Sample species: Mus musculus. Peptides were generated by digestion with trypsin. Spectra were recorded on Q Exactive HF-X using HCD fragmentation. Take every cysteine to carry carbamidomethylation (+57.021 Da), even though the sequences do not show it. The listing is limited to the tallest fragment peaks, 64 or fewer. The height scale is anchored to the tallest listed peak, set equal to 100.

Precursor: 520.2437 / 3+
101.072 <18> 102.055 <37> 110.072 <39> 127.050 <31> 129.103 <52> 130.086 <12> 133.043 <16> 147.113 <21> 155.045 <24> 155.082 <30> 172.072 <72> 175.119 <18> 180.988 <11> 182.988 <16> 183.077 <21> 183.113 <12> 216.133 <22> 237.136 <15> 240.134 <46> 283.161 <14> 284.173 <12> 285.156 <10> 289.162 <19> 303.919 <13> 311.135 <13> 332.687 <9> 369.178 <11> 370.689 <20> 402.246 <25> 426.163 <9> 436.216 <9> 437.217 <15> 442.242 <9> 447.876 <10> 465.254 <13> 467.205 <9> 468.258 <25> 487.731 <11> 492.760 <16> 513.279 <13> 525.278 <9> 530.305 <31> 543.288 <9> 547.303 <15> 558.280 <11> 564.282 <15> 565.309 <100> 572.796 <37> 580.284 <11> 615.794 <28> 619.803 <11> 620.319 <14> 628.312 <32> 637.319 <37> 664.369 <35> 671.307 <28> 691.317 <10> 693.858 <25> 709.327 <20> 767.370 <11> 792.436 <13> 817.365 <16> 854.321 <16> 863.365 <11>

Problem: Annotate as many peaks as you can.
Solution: imm(Q) (101.072), a1 (102.055), imm(H) (110.072), y1-H2O (129.103), y1-NH3 (130.086), y1 (147.113), b2-H2O (183.077), b3-H2O (311.135), b4-H2O (426.163), y7++ (436.216), y8++ (492.760), y9++ (558.280), y10++ (615.794), y11-NH3++ (671.307)

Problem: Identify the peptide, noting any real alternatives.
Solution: EAQDMLNHSEKEK
Posterior probability: 99%
Further peaks fit a co-eluting peptide: GNIETNHNLPPSHK/3 at m/z 519.93, with b2 (172.072), y2 (284.173), b3 (285.156), y4 (468.258), y5 (565.309), y7 (792.436)